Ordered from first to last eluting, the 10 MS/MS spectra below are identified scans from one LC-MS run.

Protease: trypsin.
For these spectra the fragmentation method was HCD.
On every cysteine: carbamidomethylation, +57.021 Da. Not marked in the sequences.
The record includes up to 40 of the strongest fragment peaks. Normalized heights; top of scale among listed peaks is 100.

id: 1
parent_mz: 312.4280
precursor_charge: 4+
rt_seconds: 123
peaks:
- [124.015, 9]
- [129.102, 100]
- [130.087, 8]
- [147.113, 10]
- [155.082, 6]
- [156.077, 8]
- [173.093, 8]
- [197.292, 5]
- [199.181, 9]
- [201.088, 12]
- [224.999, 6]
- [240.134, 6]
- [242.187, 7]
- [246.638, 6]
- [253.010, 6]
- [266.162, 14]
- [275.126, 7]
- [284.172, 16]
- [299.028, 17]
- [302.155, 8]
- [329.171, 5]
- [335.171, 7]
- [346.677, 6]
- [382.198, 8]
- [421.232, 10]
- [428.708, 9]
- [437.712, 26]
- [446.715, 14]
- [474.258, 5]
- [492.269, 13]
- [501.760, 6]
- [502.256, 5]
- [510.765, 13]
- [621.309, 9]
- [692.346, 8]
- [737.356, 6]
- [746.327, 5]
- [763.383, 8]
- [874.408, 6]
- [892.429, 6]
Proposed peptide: LLKEAAEAHHK (confidence 0.99)
Ions assigned: 129.102 y1-H2O+, 437.712 y8-H2O++, 284.172 y2+, 446.715 y8++, 266.162 y2-H2O+, 492.269 y4+, 510.765 y9++, 201.088 int(EA), 147.113 y1+, 421.232 y3+, 621.309 y5+, 199.181 a2+, 692.346 y6+, 173.093 int(EA-CO), 130.087 y1-NH3+, 763.383 y7+, 382.198 y7++, 302.155 y5-H2O++, 242.187 int(LK), 275.126 int(HH), 346.677 y6++, 246.638 y4++, 892.429 y8+, 874.408 y8-H2O+, 501.760 y9-H2O++, 502.256 y9-NH3++, 474.258 y4-H2O+

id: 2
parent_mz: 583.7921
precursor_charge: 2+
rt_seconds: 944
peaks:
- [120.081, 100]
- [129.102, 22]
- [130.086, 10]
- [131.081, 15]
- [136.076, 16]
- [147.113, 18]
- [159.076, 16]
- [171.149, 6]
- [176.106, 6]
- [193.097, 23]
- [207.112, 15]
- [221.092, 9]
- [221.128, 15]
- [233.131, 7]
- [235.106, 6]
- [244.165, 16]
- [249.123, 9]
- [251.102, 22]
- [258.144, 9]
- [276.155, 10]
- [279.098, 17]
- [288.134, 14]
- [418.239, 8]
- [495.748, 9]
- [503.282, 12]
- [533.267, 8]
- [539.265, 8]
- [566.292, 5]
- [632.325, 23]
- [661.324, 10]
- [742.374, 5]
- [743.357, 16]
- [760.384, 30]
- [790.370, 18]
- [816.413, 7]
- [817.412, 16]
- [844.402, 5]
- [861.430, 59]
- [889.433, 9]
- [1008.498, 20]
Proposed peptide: ASFTQENIEK (confidence 0.90)
Ions assigned: 120.081 immonium F, 861.430 y7+, 760.384 y6+, 632.325 y5+, 129.102 y1-H2O+, 1008.498 y8+, 147.113 y1+, 743.357 y6-NH3+, 159.076 b2+, 207.112 int(SF-CO), 131.081 a2+, 221.128 int(FT-CO), 288.134 b3-H2O+, 503.282 y4+, 276.155 y2+, 130.086 y1-NH3+, 258.144 y2-H2O+, 495.748 y8-H2O++, 249.123 int(FT), 539.265 y9-H2O++, 235.106 int(SF), 844.402 y7-NH3+, 742.374 y6-H2O+

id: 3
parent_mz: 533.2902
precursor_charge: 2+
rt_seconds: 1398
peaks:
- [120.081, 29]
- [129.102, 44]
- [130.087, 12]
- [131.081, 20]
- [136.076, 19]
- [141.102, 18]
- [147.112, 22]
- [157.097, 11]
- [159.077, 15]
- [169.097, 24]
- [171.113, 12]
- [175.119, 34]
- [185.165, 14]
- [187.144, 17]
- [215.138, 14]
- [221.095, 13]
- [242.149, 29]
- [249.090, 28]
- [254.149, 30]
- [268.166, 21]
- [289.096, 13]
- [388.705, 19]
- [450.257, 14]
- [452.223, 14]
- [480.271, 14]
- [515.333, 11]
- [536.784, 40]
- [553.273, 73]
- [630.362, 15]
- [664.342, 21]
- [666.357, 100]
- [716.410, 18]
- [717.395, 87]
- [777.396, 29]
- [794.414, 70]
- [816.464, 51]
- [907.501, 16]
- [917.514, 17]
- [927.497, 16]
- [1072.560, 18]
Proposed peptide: GTLQITNYR (confidence 0.99)
Ions assigned: 666.357 y5+, 553.273 y4+, 794.414 y6+, 175.119 y1+, 254.149 b3-H2O+, 777.396 y6-NH3+, 242.149 int(LQ), 131.081 a2+, 136.076 immonium Y, 388.705 y6-H2O++, 187.144 int(TL-CO), 907.501 y7+, 159.077 b2+, 452.223 y3+, 215.138 int(TL)

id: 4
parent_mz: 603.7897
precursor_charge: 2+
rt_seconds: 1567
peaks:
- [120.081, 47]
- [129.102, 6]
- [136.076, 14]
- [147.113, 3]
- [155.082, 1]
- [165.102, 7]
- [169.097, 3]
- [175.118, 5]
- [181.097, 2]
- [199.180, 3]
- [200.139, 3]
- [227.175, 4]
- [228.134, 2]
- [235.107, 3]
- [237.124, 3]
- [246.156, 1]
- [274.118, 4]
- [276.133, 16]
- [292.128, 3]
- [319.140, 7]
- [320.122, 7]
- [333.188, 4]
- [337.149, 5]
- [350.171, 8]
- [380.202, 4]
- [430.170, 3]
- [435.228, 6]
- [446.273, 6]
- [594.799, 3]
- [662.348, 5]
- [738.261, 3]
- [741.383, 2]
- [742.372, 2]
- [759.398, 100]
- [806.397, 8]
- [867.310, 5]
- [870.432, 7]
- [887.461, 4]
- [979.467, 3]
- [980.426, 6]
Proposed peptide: GDFQPSEITGR (confidence 0.99)
Ions assigned: 759.398 y7+, 120.081 immonium F, 276.133 int(FQ), 870.432 y8-NH3+, 320.122 b3+, 435.228 y8-H2O++, 446.273 y4+, 175.118 y1+, 662.348 y6+, 380.202 y7++, 887.461 y8+, 333.188 y3+, 430.170 b4-H2O+, 292.128 a3+, 741.383 y7-H2O+, 742.372 y7-NH3+

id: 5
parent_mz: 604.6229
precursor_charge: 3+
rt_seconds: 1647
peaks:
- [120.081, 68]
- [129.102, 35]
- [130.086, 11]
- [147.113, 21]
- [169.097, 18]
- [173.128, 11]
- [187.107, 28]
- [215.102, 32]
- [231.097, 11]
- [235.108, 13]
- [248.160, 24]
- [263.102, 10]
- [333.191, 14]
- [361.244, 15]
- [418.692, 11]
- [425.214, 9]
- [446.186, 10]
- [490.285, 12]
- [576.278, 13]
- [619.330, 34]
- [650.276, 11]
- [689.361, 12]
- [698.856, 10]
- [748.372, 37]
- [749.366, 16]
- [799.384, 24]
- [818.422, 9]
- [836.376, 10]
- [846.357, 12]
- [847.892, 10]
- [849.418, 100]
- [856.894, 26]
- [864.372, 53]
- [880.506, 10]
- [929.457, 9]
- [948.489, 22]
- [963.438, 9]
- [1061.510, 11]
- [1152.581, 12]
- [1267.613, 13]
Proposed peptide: VDSDKDGFVTEEELTK (confidence 0.99)
Ions assigned: 849.418 y7+, 120.081 immonium F, 864.372 b8+, 748.372 y6+, 129.102 y1-H2O+, 619.330 y5+, 215.102 b2+, 187.107 a2+, 856.894 y15++, 248.160 y2+, 799.384 y14++, 948.489 y8+, 147.113 y1+, 361.244 y3+, 1267.613 y11+, 490.285 y4+, 1152.581 y10+, 846.357 b8-H2O+, 130.086 y1-NH3+, 231.097 int(TE), 847.892 y15-H2O++, 836.376 a8+, 446.186 int(DSDK), 963.438 b9+, 425.214 y7++

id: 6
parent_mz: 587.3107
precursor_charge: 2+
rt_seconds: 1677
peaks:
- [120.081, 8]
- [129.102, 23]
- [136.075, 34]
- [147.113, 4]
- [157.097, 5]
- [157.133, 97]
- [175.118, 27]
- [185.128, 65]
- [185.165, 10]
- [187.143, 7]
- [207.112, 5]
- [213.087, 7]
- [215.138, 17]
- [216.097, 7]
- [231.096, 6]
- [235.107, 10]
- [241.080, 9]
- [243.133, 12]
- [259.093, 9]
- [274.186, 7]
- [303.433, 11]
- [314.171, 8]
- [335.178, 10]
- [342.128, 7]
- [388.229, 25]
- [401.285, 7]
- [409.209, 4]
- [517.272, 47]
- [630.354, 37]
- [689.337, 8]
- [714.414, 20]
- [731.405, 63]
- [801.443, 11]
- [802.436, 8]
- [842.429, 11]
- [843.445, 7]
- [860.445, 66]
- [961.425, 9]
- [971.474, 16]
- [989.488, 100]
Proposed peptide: ALEETLENVR (confidence 0.99)
Ions assigned: 989.488 y8+, 157.133 a2+, 860.445 y7+, 185.128 b2+, 731.405 y6+, 517.272 y4+, 630.354 y5+, 175.118 y1+, 388.229 y3+, 215.138 int(TL), 971.474 y8-H2O+, 243.133 int(LE), 842.429 y7-H2O+, 241.080 int(EE-H2O), 259.093 int(EE), 314.171 b3+, 274.186 y2+, 213.087 int(ET-H2O), 187.143 int(TL-CO), 231.096 int(ET)

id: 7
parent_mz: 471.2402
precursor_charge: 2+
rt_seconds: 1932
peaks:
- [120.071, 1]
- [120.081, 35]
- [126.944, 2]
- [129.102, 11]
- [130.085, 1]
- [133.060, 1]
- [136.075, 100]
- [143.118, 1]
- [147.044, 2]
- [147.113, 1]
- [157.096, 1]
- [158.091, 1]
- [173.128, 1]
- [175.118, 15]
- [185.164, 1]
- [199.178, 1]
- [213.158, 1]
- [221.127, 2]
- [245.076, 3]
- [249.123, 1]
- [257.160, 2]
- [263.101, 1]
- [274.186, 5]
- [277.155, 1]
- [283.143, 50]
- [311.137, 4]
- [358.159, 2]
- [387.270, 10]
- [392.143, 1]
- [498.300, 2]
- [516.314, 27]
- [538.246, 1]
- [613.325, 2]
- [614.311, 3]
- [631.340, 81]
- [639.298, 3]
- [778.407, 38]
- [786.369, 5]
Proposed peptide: YFDEIVR (confidence 0.99)
Ions assigned: 136.075 immonium Y, 631.340 y5+, 283.143 a2+, 778.407 y6+, 120.081 immonium F, 516.314 y4+, 175.118 y1+, 387.270 y3+, 274.186 y2+, 311.137 b2+, 245.076 int(DE), 614.311 y5-NH3+, 358.159 int(DEI), 498.300 y4-H2O+, 613.325 y5-H2O+, 257.160 y2-NH3+, 263.101 int(FD), 213.158 int(IV), 392.143 int(FDE), 185.164 int(IV-CO), 158.091 y1-NH3+

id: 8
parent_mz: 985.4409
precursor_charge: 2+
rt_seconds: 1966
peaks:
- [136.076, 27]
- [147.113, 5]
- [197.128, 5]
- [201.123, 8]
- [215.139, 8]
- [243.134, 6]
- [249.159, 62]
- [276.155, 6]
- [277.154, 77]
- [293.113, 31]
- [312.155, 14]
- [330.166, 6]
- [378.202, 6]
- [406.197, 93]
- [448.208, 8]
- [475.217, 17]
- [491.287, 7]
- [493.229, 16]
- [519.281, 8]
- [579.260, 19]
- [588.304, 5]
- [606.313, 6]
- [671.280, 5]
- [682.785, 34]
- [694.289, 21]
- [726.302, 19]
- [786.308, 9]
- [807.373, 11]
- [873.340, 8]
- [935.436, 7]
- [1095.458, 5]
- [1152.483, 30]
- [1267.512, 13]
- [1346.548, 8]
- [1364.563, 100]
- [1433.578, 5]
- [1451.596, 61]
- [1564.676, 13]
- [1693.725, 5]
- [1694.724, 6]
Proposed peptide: IYEISPDGCQIDSSEEK (confidence 0.99)
Ions assigned: 1364.563 y12+, 406.197 b3+, 277.154 b2+, 249.159 a2+, 1451.596 y13+, 682.785 y12++, 293.113 int(YE), 1152.483 y10+, 136.076 immonium Y, 694.289 y6+, 579.260 y5+, 726.302 y13++, 493.229 int(YEIS), 312.155 int(EIS-H2O), 1564.676 y14+, 1267.512 y11+, 807.373 y7+, 215.139 int(EI-CO), 519.281 b4+, 1346.548 y12-H2O+, 201.123 int(IS), 491.287 a4+, 935.436 y8+, 276.155 y2+, 330.166 int(EIS), 606.313 b5+, 1694.724 b15+, 243.134 int(EI), 378.202 a3+, 1433.578 y13-H2O+, 1095.458 y9+, 671.280 int(PDGCQI), 147.113 y1+, 1693.725 y15+, 588.304 b5-H2O+

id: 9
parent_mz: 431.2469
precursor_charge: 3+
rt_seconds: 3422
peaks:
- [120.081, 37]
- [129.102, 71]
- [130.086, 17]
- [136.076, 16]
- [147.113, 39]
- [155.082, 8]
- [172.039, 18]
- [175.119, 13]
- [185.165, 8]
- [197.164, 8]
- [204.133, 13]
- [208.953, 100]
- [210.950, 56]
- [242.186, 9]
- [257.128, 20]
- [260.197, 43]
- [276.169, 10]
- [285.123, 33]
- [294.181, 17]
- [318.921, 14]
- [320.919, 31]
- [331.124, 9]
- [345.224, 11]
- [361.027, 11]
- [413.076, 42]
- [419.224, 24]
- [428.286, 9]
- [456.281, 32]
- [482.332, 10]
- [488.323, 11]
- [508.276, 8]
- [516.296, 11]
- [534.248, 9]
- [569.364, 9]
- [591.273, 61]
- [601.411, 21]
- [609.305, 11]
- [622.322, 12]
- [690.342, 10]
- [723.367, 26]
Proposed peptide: KLDVITNDVFK (confidence 0.99)
Ions assigned: 129.102 y1-H2O+, 147.113 y1+, 120.081 immonium F, 456.281 b4+, 723.367 y6+, 294.181 y2+, 130.086 y1-NH3+, 622.322 y5+, 276.169 y2-H2O+, 428.286 a4+, 331.124 int(TND), 569.364 b5+, 242.186 b2+, 508.276 y4+

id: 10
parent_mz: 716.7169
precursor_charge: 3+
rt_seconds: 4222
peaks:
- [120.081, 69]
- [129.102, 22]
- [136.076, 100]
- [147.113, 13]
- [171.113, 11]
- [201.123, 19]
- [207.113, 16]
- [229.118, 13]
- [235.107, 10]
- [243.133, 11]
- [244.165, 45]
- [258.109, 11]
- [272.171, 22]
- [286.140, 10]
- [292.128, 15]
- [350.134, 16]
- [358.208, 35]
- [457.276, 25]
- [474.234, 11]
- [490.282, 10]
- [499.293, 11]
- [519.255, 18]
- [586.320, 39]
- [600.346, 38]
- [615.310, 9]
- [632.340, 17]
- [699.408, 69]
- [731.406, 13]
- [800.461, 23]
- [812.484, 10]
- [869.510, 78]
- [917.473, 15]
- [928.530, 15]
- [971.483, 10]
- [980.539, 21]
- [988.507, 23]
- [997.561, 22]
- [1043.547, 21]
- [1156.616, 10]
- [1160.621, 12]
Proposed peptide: FGSNLIVADAYQGLLEVNPK (confidence 0.99)
Ions assigned: 136.076 immonium Y, 869.510 y8+, 699.408 y6+, 120.081 immonium F, 244.165 y2+, 586.320 y5+, 358.208 y3+, 457.276 y4+, 988.507 b10+, 129.102 y1-H2O+, 997.561 y9+, 980.539 y9-NH3+, 201.123 int(EV-CO), 519.255 b5+, 632.340 b6+, 350.134 int(DAY), 207.113 int(AY-CO), 917.473 b9+, 292.128 b3+, 731.406 b7+, 147.113 y1+, 229.118 int(EV), 1160.621 y10+, 499.293 y9++, 171.113 int(VA), 243.133 int(LE), 258.109 int(ADA), 812.484 y7+, 490.282 y9-H2O++, 235.107 int(AY), 971.483 b10-NH3+, 286.140 int(VAD), 615.310 b6-NH3+